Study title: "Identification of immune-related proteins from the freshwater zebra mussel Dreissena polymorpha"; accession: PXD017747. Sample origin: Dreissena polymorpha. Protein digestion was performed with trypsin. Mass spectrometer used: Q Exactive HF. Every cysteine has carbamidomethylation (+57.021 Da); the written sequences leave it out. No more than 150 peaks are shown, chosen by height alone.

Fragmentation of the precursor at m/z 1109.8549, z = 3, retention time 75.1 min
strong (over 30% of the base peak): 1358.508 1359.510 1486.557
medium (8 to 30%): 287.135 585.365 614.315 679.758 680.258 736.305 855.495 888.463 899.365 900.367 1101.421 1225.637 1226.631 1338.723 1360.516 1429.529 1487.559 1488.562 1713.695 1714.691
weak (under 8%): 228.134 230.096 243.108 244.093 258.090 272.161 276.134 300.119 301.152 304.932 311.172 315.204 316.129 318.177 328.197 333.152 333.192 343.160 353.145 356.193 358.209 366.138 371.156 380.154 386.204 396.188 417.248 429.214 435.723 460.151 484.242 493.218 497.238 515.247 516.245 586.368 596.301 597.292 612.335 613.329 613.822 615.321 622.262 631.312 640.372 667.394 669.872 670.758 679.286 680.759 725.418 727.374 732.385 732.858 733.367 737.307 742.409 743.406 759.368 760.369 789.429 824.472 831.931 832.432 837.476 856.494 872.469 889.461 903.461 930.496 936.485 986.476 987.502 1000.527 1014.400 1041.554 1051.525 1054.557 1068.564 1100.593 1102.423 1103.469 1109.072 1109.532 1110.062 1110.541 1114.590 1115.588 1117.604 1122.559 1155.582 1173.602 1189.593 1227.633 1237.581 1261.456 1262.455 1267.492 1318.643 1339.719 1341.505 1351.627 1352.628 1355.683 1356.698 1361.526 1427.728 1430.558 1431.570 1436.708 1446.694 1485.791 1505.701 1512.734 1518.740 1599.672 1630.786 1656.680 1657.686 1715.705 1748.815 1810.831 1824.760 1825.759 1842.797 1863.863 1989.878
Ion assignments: 333.192 y3 +SAR, 493.218 y4 +C, 622.262 y5 +E, 679.286 y6 +G, 736.305 y7 +G, 899.365 y8 +Y, 1014.400 y9 +D, 1101.421 y10 +S, 1261.456 y11 +C, 1358.508 y12 +P, 679.758 y12 2+, 1429.529 y13 +A, 1486.557 y14 +G, 1599.672 y15 +I, 1656.680 y16 +G, 1713.695 y17 +G, 287.135 b3 +TAN, 386.204 b4 +V, 515.247 b5 +E, 614.315 b6 +V, 742.409 b7 +K, 855.495 b8 +I, 1225.637 b12, 613.329 b12 2+, 1338.723 b13 +L, 669.872 b13 2+, 1485.791 b14 +F, 1341.505 y12-NH3, 670.758 y12-H2O 2+, 1824.760 y18-NH3, 497.238 b5-H2O, 596.301 b6-H2O, 597.292 b6-NH3, 837.476 b8-H2O, 358.209 a4, 228.134 internal-GGI, 230.096 internal-PC-CO, 243.108 internal-QGG, 244.093 internal-GGE, 258.090 internal-PC, 272.161 internal-SAL, 276.134 internal-FQ, 300.119 internal-PDS, 343.160 internal-NVE, 356.193 internal-QGGI, 371.156 internal-PDSA, 460.151 internal-PCSD, 484.242 internal-PDSAL, 631.312 internal-PDSALF, 615.321 b6 M+1, 680.258 y12 2+ M+1, 680.759 y12 2+ M+2, 737.307 y7 M+1, 743.406 b7 M+1, 856.494 b8 M+1, 900.367 y8 M+1, 1102.423 y10 M+1, 1226.631 b12 M+1, 1227.633 b12 M+2, 1262.455 y11 M+1, 1339.719 b13 M+1, 1359.510 y12 M+1, 1360.516 y12 M+2, 1361.526 y12 M+3, 1487.559 y14 M+1, 1488.562 y14 M+2, 1657.686 y16 M+1, 1714.691 y17 M+1, 1715.705 y17 M+2, 1825.759 y18-NH3 M+1
Top hit: TANVEVKIPDSALFQGGIGAPCSDYGGECSAR selected as M+1 - fairly high, 90%
Modifications: only the fixed ones
Matched intensity: 75%
Bond coverage: 24 of 31
Observed mass: 3326.543 Da (M+1 peak)
Stretches of unproven order: T1-N3, P9-A12, S30-R32